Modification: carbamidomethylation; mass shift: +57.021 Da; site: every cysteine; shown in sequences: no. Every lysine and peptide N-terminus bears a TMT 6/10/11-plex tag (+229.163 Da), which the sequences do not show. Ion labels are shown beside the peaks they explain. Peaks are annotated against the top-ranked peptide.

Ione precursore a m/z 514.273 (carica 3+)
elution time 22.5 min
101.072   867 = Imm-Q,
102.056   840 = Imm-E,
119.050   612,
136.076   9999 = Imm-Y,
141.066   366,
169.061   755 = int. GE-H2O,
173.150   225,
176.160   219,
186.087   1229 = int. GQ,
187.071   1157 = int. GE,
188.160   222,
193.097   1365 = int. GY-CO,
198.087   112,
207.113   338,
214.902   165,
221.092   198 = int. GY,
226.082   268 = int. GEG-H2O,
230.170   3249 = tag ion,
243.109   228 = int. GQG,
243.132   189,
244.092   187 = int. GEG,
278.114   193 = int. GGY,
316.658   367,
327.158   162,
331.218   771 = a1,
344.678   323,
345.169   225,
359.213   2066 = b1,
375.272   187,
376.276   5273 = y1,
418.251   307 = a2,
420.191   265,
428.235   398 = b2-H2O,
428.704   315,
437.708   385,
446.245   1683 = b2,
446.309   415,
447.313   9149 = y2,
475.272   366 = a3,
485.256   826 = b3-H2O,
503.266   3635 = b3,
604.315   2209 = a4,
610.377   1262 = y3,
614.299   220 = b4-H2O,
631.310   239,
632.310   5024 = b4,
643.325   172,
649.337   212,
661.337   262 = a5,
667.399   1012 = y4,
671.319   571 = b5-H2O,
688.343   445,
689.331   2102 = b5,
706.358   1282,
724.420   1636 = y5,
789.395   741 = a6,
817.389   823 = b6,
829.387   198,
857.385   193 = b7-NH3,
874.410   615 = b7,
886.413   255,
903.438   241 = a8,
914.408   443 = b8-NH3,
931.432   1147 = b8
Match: ESGEGQGGYAK
Reliability: confident, 99%
Formula: C60[13C]8H107N15[15N]2O23; Monoisotopic mass: 1539.7935 Da; Bond coverage: 10 of 10; From protein: NAD(P) transhydrogenase, mitochondrial (Nnt, Q61941); Location: 280-290; Organism: Mus musculus; Residues whose order the peaks leave open: none

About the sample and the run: Organism(s): Mus musculus. Sample details: material: skeletal muscle. enzyme=trypsin. Note that the instrument was Q Exactive HF.